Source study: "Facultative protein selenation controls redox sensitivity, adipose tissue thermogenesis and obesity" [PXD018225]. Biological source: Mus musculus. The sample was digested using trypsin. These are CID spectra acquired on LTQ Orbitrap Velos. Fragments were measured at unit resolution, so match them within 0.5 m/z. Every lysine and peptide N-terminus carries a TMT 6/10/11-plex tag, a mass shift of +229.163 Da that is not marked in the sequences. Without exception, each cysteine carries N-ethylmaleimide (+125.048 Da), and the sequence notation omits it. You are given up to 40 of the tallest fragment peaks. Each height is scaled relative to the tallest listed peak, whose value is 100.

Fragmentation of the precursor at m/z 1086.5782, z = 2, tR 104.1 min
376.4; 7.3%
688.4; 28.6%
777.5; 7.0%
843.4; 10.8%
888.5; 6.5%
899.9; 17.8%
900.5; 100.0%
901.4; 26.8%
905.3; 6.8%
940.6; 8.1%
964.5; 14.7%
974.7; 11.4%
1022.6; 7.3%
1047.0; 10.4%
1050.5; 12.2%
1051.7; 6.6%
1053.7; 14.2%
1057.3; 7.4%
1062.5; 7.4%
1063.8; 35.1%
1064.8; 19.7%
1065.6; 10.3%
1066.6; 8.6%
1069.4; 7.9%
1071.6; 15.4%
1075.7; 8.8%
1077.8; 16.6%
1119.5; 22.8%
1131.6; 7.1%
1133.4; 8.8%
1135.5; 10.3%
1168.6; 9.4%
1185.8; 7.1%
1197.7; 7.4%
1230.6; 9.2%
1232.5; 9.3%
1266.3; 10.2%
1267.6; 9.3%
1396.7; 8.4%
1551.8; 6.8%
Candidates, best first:
- FCNSVVDLYSNLSK 0.90
PTMs: only the fixed ones
Molecular formula: C92[13C]8H156N20[15N]2O29S
Error: +3.7 ppm
Cleavages seen: 6 of 13
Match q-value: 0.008
Protein match: ATP-binding cassette sub-family D member 3 (Abcd3, P55096)
Position in protein: 196-209
Protein's organism: Mus musculus
Residues whose order the peaks leave open: F1-V5, S10-S13
Fragment assignments:
376.4: y1
777.5: y5
940.6: y6
1053.7: y7
1168.6: y8
1267.6: y9
905.3: b5
1119.5: b7
1232.5: b8
888.5: b5-NH3
1077.8: precursor-H2O 2+